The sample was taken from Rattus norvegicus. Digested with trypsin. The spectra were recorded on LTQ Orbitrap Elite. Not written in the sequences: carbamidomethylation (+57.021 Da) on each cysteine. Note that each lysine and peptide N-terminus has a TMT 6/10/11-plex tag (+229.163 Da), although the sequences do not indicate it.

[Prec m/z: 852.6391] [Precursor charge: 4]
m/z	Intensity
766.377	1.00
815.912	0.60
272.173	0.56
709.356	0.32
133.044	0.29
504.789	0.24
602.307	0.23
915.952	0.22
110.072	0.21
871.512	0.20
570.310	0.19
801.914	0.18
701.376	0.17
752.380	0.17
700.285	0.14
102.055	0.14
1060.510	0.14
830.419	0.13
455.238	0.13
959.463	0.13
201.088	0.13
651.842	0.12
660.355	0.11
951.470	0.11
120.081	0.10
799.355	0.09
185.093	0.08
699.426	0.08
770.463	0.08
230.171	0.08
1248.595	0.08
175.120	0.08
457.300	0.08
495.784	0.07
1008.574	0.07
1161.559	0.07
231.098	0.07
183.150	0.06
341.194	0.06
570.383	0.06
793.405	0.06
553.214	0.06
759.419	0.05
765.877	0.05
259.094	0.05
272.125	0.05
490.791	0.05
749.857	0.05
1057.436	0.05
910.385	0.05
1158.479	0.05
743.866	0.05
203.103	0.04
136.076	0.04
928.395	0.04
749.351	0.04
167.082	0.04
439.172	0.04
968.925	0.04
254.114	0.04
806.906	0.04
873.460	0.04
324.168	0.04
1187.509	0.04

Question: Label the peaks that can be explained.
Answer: 175.120 y1 +R, 272.173 y2 +P, 439.172 y3 +S[Phospho], 553.214 y4 +N, 700.285 y5 +F, 799.355 y6 +V, 928.395 y7 +E, 1057.436 y8 +E, 1158.479 y9 +T, 457.300 b2 +NI, 570.383 b3 +I, 699.426 b4 +E, 770.463 b5 +A, 871.512 b6 +T, 1008.574 b7 +H, 504.789 b7^2, 570.310 b8^2 +M, 651.842 b9^2 +Y, 709.356 b10^2 +D, 766.377 b11^2 +N, 815.912 b12^2 +V, 915.952 b14^2 +AE, 951.470 b15^2 +A, 341.194 y3-H3PO4, 455.238 y4-H3PO4, 602.307 y5-H3PO4, 701.376 y6-H3PO4, 830.419 y7-H3PO4, 910.385 y7-H2O, 959.463 y8-H3PO4, 1060.510 y9-H3PO4, 1161.559 y10-H3PO4, 1248.595 y11-H3PO4, 495.784 b7-H2O^2, 806.906 b12-H2O^2, 185.093 int(TT-H2O), 201.088 int(EA), 203.103 int(TT), 231.098 int(TE), 254.114 int(AEA-H2O), 259.094 int(EE), 272.125 int(AEA), 102.055 immonium E, 110.072 immonium H, 120.081 immonium F, 133.044 immonium C(cam), 136.076 immonium Y, 230.171 intact tag

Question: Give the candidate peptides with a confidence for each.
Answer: NIIEATHMYDNVAEACSTTEEVFNS[Phospho]PR, 0.99

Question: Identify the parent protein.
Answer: Rho GTPase-activating protein 35 (Arhgap35, P81128), residues 946 to 972; number of other genes with the same peptide: 1.

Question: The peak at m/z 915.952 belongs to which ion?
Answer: The peak at m/z 915.952 is the ion b14^2, which here means the first 14 residues (NIIEATHMYDNVAE), charge 2+.